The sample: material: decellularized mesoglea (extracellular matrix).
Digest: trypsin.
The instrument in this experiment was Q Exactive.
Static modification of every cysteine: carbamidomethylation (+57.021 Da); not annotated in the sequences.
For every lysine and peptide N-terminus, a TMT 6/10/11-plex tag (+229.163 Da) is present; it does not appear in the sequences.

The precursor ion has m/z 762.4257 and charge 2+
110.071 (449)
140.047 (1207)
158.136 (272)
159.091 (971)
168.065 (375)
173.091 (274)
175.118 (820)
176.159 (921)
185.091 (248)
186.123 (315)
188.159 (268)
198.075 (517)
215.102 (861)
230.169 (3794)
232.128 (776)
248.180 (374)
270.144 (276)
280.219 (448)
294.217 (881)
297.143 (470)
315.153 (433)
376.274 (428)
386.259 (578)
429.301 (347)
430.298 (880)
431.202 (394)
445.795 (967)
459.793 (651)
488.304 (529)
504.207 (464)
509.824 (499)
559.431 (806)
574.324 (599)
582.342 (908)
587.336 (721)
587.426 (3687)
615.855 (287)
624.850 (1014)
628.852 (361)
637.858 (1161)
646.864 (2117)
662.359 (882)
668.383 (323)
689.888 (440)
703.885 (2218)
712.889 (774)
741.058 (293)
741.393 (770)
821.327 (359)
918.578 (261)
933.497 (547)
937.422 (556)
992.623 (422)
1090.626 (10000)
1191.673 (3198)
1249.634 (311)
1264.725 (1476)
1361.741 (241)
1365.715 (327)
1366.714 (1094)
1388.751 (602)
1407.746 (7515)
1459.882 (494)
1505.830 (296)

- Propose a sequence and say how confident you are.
  KPSFGDTTNV
Probability correct: 99%

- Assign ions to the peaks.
  232.128 is y2 +NV, 937.422 is y9, 587.426 is b1 +K, 918.578 is b4 +PSF, 488.304 is b5(2+) +G, 1090.626 is b6 +D, 1191.673 is b7 +T, 646.864 is b8(2+) +T, 703.885 is b9(2+) +N, 215.102 is y2-NH3, 587.336 is b7-H2O(2+), 637.858 is b8-H2O(2+), 1388.751 is b9-H2O, 559.431 is a1, 185.091 is PS internal, 504.207 is PSFGD internal, 230.169 is tag ion

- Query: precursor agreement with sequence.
  Theoretical m/z = 762.4271, thus error = -1.9 ppm.

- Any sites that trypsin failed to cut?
  No.

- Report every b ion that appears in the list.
  b1, b4, b5, b6, b7, b8 and b9.

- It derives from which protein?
  EF-hand domain-containing protein (NEMVEDRAFT_v1g160849, A7RN85), residues 894 to 903.